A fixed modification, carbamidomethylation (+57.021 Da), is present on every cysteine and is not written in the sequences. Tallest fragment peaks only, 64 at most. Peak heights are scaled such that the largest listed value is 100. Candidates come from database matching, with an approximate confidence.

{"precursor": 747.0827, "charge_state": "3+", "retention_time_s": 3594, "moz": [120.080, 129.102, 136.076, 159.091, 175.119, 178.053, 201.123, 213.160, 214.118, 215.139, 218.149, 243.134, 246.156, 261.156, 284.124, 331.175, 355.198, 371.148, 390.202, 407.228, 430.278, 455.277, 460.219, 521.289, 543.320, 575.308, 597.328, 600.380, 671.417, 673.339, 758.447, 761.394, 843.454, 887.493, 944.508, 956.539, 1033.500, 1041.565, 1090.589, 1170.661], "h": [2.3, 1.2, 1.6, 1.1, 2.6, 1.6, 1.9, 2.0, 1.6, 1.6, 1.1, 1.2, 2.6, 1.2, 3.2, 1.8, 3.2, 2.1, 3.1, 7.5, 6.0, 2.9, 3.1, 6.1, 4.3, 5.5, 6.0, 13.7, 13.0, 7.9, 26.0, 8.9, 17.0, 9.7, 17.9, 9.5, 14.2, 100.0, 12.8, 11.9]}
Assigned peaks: 175.119 -> y1 +R, 430.278 -> y4 +AAL, 600.380 -> y6 +AV, 671.417 -> y7 +A, 758.447 -> y8 +S, 887.493 -> y9 +E, 944.508 -> y10 +G, 1041.565 -> y11 +P, 521.289 -> y11++, 213.160 -> b2 +IV, 455.277 -> b4 +LE, 843.454 -> b8, 956.539 -> b9 +L, 215.139 -> int LE-CO, 243.134 -> int LE, 284.124 -> int EPG, 355.198 -> int PSGL, 390.202 -> int LEF, 120.080 -> Imm-F
Best match: IVLEFPSGLIEPGESAAVAALR
Estimated confidence: high
Modifications: none | Mass error: +0.1 ppm | Matched intensity: 71% | Bonds covered: 12 of 21 | Protein match: Nudix hydrolase domain-containing protein (PPAR00522_LOCUS17826, A0A7S0VFH7) | Residues: 105-126 | Observed mass: 2238.226 Da | Order taken from the database: I1-V2, L3-E4, F5-G8, I10-E11, A17-V18, A19-L21

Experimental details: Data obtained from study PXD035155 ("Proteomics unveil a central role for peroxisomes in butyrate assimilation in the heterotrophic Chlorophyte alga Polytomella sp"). organism=Polytomella sp. SAG 198.80. Sample conditions: strain: SAG 198.80; material: cells; medium: HAP medium with acetate (1 gC/L); time: exponential growth phase. Digestion enzyme: trypsin. Spectra were acquired on Q Exactive HF.